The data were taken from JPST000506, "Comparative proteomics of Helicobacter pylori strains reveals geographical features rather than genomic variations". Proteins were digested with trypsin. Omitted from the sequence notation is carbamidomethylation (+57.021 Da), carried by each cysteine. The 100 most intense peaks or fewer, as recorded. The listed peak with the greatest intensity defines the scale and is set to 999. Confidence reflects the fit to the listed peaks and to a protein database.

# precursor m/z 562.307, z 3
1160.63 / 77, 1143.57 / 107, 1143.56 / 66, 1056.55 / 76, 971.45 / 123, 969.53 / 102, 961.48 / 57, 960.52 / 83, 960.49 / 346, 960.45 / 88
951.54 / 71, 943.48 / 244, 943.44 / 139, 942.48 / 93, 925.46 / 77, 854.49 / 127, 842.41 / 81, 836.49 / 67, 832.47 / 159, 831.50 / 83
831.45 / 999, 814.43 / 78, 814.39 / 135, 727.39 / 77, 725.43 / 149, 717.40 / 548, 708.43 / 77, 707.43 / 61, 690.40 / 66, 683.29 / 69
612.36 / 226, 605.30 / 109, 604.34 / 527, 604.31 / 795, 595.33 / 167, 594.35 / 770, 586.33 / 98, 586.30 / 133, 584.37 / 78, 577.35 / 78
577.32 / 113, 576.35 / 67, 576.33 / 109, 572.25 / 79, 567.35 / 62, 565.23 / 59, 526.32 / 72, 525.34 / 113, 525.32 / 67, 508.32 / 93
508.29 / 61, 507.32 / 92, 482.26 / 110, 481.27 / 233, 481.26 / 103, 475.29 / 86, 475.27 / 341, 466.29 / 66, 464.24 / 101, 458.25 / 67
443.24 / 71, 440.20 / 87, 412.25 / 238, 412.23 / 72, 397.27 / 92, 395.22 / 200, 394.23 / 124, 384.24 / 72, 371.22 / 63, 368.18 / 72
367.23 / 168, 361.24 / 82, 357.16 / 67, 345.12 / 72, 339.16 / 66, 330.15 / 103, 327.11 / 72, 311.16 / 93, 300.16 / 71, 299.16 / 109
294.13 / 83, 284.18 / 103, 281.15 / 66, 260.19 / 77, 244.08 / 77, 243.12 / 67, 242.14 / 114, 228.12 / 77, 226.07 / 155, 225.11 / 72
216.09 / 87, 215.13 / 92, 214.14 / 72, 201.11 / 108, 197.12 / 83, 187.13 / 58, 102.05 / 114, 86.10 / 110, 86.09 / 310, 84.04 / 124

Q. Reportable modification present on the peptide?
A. Negative.

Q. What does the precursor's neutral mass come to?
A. The calculation (m/z − 1.00728) × 3 returns 1683.899 Da.

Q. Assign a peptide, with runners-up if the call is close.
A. QLGLISLENLENTLK 0.99

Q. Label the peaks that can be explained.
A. 86.09 [Imm-L/I]; 260.19 [y2]; 361.24 [y3]; 395.22 [b4-NH3]; 412.25 [b4]; 443.24 [ISLE internal]; 458.25 [y4-NH3]; 507.32 [b5-H2O]; 584.37 [a6]; 594.35 [b6-H2O]; 612.36 [b6]; 707.43 [b7-H2O]; 708.43 [b7-NH3]; 717.40 [y6]; 814.43 [y7-NH3]; 831.45 [y7]; 836.49 [b8-H2O]; 854.49 [b8]; 942.48 [y8-H2O]; 960.49 [y8]; 1056.55 [y9-NH3]; 1143.57 [y10-NH3]

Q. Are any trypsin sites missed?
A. No missed cleavages.

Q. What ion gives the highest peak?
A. m/z 831.45 is assigned as y7, that is, the last 7 residues (NLENTLK), charge 1+.

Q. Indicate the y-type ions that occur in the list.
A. y2, y3, y6, y7 and y8.

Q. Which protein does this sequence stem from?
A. Restriction endonuclease (BIZ48_05320, A0A1Q9J8X8, Helicobacter pylori), residues 104 to 118 (other genes whose proteins hold it: 3).